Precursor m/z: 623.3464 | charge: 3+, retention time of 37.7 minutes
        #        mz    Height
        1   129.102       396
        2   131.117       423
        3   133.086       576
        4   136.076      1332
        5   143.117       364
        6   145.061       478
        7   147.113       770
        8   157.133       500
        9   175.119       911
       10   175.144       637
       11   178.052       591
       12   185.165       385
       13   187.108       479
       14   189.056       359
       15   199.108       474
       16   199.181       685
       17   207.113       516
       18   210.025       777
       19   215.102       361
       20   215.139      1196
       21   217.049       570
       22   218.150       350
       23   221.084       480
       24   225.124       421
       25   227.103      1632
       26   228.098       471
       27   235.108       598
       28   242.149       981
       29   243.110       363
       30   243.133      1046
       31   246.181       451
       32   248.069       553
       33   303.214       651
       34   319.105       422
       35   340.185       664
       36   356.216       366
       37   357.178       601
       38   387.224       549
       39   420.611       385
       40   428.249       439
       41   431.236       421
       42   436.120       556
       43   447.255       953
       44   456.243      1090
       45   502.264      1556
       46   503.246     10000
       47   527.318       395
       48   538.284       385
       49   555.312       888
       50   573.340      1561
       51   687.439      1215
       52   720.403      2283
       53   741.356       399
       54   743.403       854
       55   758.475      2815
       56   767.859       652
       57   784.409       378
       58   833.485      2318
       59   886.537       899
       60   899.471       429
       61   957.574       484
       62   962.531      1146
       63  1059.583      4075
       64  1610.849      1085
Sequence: LQDVVNQNAQALNTLVK
Confidence in the match: 99%
Mods: none
Monoisotopic mass: 1867.0163 Da
Precursor mass error: +0.6 ppm
Bond coverage: 10 of 16
Assignments:
147.113: y1
246.181: y2
687.439: y6
758.475: y7
886.537: y8
957.574: y9
242.149: b2
357.178: b3
456.243: b4
555.312: b5
129.102: y1-H2O
225.124: b2-NH3
538.284: b5-NH3
428.249: a4
527.318: a5

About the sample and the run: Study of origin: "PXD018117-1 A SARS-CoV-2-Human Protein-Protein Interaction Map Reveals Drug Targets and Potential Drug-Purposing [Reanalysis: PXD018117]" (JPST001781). Cleavage enzyme: trypsin. Acquired on Q Exactive Plus.